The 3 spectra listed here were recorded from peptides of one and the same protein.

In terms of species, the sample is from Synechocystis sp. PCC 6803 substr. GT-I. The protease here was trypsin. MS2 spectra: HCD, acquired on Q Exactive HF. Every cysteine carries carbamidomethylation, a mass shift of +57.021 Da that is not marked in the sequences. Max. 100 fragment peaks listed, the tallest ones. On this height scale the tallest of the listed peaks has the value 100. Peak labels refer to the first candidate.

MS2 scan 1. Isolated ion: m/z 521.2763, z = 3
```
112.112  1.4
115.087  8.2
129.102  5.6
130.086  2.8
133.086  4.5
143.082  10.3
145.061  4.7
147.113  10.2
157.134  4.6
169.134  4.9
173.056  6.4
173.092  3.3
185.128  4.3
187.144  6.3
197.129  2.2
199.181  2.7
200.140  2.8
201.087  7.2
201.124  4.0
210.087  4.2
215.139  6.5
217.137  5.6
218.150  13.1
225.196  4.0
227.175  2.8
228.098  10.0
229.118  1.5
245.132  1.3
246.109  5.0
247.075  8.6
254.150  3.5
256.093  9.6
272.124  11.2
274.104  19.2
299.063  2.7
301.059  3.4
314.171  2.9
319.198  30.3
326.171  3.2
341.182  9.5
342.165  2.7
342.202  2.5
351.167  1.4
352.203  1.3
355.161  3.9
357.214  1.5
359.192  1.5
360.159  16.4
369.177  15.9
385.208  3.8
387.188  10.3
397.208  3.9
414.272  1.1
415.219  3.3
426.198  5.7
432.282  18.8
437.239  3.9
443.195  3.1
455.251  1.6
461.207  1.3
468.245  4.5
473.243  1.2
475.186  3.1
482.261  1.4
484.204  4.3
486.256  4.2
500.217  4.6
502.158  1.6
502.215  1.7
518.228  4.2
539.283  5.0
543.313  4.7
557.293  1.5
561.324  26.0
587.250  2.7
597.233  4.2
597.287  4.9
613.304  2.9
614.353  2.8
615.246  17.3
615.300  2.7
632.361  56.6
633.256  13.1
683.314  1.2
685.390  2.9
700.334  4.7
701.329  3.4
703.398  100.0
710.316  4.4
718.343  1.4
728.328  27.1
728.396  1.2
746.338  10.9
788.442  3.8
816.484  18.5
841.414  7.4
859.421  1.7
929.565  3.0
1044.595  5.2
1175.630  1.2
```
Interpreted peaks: internal-AA-CO = 115.087 | y1-H2O = 129.102 | y1-NH3 = 130.086 | internal-AA = 143.082 | a2 = 145.061 | y1 = 147.113 | internal-LA-CO = 157.134 | b2 = 173.056 | internal-TA = 173.092 | internal-LA = 185.128 | internal-TI-CO = 187.144 | internal-TI-H2O = 197.129 | internal-LL-CO = 199.181 | y2-H2O = 200.140 | internal-AE = 201.087 | y2-NH3 = 201.124 | internal-TI = 215.139 | internal-IM-CO = 217.137 | y2 = 218.150 | internal-LL = 227.175 | internal-DL = 229.118 | internal-IM = 245.132 | a3 = 246.109 | internal-MD = 247.075 | b3-H2O = 256.093 | internal-AAE = 272.124 | b3 = 274.104 | internal-AEI = 314.171 | y3 = 319.198 | internal-DLL = 342.202 | y7^2 = 352.203 | a4 = 359.192 | internal-IMD = 360.159 | b4-H2O = 369.177 | internal-LAAE = 385.208 | b4 = 387.188 | y4-H2O = 414.272 | internal-AEIT = 415.219 | y4 = 432.282 | internal-TIMD = 461.207 | internal-IMDL = 473.243 | b5-H2O = 500.217 | b5 = 518.228 | y5-H2O = 543.313 | y5 = 561.324 | y6-H2O = 614.353 | b6-H2O = 615.246 | y6 = 632.361 | b6 = 633.256 | y7-H2O = 685.390 | y7 = 703.398 | a7 = 718.343 | b7-H2O = 728.328 | b7 = 746.338 | y8 = 816.484 | b8-H2O = 841.414 | b8 = 859.421 | y9 = 929.565 | y10 = 1044.595 | y11 = 1175.630
Matches:
* DGTIMDLLAAEITAK | 0.99

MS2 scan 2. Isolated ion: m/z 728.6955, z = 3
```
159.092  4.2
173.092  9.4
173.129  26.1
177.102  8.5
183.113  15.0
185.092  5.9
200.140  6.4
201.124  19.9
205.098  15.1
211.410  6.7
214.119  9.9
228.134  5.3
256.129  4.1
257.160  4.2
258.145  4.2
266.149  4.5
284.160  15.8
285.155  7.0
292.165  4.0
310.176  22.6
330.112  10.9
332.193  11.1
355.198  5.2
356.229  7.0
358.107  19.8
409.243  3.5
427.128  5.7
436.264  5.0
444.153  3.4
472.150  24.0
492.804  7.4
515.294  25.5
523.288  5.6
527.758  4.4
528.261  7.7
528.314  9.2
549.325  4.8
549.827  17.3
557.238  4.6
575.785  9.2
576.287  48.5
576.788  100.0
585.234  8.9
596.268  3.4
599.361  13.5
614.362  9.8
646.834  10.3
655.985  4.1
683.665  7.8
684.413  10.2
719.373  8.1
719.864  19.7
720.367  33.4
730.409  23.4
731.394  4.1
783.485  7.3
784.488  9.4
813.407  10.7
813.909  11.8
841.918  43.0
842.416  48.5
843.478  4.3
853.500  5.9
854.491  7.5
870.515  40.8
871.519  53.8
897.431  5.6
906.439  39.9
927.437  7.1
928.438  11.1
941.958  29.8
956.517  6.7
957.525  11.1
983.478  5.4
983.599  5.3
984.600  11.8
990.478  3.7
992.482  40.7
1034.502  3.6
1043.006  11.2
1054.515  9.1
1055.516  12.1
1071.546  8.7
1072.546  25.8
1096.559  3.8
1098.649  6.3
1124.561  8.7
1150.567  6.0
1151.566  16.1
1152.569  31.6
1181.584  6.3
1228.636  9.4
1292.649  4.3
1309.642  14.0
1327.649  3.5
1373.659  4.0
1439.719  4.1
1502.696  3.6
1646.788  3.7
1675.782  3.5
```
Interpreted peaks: imm W = 159.092 | a2 = 173.129 | b2-H2O = 183.113 | b2 = 201.124 | b3-H2O = 284.160 | y2-H2O = 292.165 | y2 = 310.176 | b4-H2O = 355.198 | y3 = 409.243 | y4 = 523.288 | y12^2 = 646.834 | y13^2 = 720.367 | y14^2 = 813.407 | y14^2 isotope = 813.909 | y15^2 = 841.918 | y15^2 isotope = 842.416 | y8 = 897.431 | y16^2 = 906.439 | y17^2 = 941.958 | y18-H2O^2 = 983.478 | y18^2 = 992.482 | b10 = 1034.502 | y19^2 = 1043.006 | y12 = 1292.649 | y13 = 1439.719
Matches:
* VTTAEGWFAARPSGTENVYK | 0.99
Probable co-eluting peptide: AGVGVDNIDVPAATR, 2+, precursor 727.88. Ions: b3 = 228.134 | b4 = 285.155 | y5 = 515.294 | y6 = 614.362 | y9 = 956.517 | y10 = 1071.546

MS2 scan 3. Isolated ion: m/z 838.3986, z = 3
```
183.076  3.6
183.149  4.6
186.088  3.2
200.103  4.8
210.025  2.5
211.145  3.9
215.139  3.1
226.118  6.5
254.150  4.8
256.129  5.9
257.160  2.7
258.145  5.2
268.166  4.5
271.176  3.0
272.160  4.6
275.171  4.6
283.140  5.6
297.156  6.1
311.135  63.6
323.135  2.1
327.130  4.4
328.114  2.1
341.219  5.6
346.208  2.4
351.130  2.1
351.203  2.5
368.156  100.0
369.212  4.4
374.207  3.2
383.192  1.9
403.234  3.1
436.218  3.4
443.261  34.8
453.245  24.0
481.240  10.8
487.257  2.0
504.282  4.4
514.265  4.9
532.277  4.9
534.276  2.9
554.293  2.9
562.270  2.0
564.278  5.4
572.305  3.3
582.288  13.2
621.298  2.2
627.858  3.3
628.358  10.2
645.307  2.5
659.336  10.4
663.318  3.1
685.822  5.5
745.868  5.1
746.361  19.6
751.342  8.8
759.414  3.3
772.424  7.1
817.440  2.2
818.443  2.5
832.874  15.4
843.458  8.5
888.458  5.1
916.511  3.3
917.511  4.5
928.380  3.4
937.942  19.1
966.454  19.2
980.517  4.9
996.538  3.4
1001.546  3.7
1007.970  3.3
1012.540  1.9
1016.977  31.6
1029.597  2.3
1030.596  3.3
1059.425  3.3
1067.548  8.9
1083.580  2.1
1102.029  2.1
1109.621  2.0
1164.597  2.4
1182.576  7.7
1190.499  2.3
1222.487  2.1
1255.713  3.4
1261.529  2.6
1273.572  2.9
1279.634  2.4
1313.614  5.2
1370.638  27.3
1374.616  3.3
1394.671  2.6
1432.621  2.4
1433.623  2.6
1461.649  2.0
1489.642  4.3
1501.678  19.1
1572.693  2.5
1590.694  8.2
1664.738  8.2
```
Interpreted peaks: b2 = 183.076 | internal-PL-CO = 183.149 | internal-QG = 186.088 | internal-AQ = 200.103 | internal-PL = 211.145 | internal-IT = 215.139 | internal-GIT-H2O = 254.150 | internal-TGP = 256.129 | y2-H2O = 257.160 | y2-NH3 = 258.145 | internal-GPL = 268.166 | internal-GIT = 272.160 | y2 = 275.171 | a3 = 283.140 | internal-PAQ = 297.156 | b3 = 311.135 | y3 = 346.208 | b4-NH3 = 351.130 | b4 = 368.156 | internal-ITGP = 369.212 | internal-PLY = 374.207 | y4 = 443.261 | a5 = 453.245 | b5 = 481.240 | y10^2 = 534.276 | y5-H2O = 554.293 | internal-PLYMG = 562.270 | b6-H2O = 564.278 | y5 = 572.305 | b6 = 582.288 | b7-H2O = 621.298 | y6 = 659.336 | y13^2 = 685.822 | y14^2 = 751.342 | y7 = 772.424 | y15^2 = 832.874 | y8 = 843.458 | y17^2 = 937.942 | y18^2 = 966.454 | y9 = 980.517 | y19-H2O^2 = 1007.970 | y19^2 = 1016.977 | y10 = 1067.548 | y21^2 = 1102.029 | y11 = 1182.576 | y12 = 1313.614 | y13 = 1370.638 | y14 = 1501.678 | y15 = 1664.738
Matches:
* (-17.03)-QAQGITGPLYMGMDSHALSEPAQK | 0.99

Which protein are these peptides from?
Phosphoglucomutase (pgm, P74643).

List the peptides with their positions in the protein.
QAQGITGPLYMGMDSHALSEPAQK (91-114), DGTIMDLLAAEITAK (433-447), VTTAEGWFAARPSGTENVYK (520-539).

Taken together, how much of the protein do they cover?
Coverage by residue: 59 of 567 (10%).